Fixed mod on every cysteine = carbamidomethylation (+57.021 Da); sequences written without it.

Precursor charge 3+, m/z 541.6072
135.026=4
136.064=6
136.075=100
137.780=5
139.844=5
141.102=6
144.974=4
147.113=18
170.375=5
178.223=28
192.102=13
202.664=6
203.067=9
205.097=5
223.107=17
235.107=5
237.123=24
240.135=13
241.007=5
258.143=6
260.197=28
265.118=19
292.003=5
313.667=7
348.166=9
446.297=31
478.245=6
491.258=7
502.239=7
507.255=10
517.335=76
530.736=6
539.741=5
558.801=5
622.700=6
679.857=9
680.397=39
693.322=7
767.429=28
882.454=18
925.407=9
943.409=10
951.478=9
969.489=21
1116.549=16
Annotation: 147.113 y1, 260.197 y2, 446.297 y4, 517.335 y5, 680.397 y6, 767.429 y7, 882.454 y8, 969.489 y9, 1116.549 y10, 679.857 y11++, 265.118 b2, 507.255 b3, 943.409 b7, 951.478 y9-H2O, 925.407 b7-H2O, 237.123 a2, 203.067 int(SD), 235.107 int(FS), 240.135 int(ASV-H2O), 258.143 int(ASV), 491.258 int(TK[GG]F), 136.075 Imm-Y
Peptide candidates:
  YTK[GG]FSDSYASVIK	99%
Monoisotopic mass: 1621.7988 Da; Error: +0.6 ppm; Share of listed intensity explained: 74%; Backbone bonds with an ion: 10 of 12; From protein: CTP synthase 1 (CTPS1, P17812); Neutral mass: 1621.800 Da; Residues whose order the peaks leave open: Y1-T2, S10-V11

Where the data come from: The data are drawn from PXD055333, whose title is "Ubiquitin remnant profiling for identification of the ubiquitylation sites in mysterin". Species sampled: Homo sapiens. Protein digestion was performed with trypsin. Acquired on Orbitrap Fusion Lumos with HCD.